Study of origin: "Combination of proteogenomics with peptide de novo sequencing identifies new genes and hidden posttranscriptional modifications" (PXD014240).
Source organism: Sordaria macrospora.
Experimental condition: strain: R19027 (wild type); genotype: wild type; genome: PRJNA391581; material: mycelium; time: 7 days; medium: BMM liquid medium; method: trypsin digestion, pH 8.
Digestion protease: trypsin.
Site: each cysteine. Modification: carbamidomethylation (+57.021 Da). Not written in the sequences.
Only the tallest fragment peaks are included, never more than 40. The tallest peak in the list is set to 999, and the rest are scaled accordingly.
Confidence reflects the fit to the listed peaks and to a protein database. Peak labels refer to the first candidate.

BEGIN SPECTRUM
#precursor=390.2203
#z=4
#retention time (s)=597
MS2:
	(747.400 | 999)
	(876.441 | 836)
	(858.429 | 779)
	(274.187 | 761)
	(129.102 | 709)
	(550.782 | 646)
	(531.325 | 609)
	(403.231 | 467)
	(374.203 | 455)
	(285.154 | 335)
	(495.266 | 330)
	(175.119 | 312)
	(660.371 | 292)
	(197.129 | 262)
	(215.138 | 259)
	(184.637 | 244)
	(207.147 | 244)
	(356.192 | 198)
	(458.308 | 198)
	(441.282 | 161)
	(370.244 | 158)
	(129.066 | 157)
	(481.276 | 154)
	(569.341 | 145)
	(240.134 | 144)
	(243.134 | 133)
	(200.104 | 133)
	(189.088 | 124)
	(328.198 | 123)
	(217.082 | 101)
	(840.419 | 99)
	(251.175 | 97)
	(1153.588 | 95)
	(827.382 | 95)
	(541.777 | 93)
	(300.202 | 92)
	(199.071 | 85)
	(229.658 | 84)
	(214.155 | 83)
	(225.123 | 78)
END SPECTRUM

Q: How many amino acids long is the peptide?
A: Its length is 14 residues.

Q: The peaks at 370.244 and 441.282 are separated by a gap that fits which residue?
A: A difference of 71.038 is observed; it matches alanine (A), residue mass 71.037.

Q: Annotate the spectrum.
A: {"y1 +R": 175.12, "y2 +V": 274.19, "y3 +E": 403.23, "y4 +K": 531.33, "y5 +E": 660.37, "y6 +S": 747.40, "y6^2": 374.20, "y7 +E": 876.44, "y8^2 +L": 495.27, "b4": 370.24, "b5 +A": 441.28, "b6 +Q": 569.34, "y7-18": 858.43, "y9-17^2": 550.78, "internal GA": 129.07, "internal ES-28": 189.09, "internal ES-18": 199.07, "internal AQ": 200.10, "internal LE-28": 215.14, "internal ES": 217.08, "internal LE-18": 225.12, "internal LE": 243.13, "internal KGAA": 328.20}

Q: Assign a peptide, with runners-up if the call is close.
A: LKGAAQLESEKEVR
Probability correct: 99%
Other contenders: none